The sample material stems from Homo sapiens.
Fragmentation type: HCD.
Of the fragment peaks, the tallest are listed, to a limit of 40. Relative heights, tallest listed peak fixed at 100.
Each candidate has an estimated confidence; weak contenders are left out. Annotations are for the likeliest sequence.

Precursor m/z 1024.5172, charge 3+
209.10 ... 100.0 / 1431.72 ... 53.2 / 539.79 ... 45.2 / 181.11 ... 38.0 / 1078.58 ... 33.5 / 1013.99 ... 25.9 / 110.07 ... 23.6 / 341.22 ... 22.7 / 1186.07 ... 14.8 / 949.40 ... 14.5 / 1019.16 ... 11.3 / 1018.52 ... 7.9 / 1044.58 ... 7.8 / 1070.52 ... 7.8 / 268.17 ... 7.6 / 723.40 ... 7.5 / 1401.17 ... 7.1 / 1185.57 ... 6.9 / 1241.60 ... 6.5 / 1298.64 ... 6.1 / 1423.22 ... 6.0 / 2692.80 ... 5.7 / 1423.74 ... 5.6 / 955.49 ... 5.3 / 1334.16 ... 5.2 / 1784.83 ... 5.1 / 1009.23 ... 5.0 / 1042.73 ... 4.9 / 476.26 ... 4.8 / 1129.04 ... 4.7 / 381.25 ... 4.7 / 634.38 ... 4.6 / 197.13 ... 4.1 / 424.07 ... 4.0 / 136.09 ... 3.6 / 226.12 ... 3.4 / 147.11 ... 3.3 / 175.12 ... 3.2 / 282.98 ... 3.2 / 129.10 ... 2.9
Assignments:
mz,ion
147.11,y1 +K
341.22,y3 +PP
634.38,y5 +HR
1078.58,y9
539.79,y9++
1013.99,y17++
1070.52,y18++ +I
1241.60,y21++ +LND
1431.72,y25++
209.10,b2 +HA
476.26,b5 +PVA
1044.58,b10
129.10,y1-H2O
1784.83,y15-NH3
1423.22,y25-NH3++
181.11,a2
1018.52,precursor-NH3+++
197.13,int PV
268.17,int APV
381.25,int PVAL
110.07,immonium H
Assignment: HAPVALLNDIPQSTEQYDPFAEHRPPK selected as M+1 (probable, 90%)
Molecular formula: C138H208N38O42
Matched intensity: 77%
Backbone bonds with an ion: 9 of 26
Source protein: Splicing factor 3B subunit 1 (SF3B1, O75533)
Protein positions: 85-111
Precursor neutral mass: 3070.530 Da (M+1 peak)
Order not shown by the fragments: H1-A2, P3-A5, L7-D9, P11-D18, P19-E22, H23-R24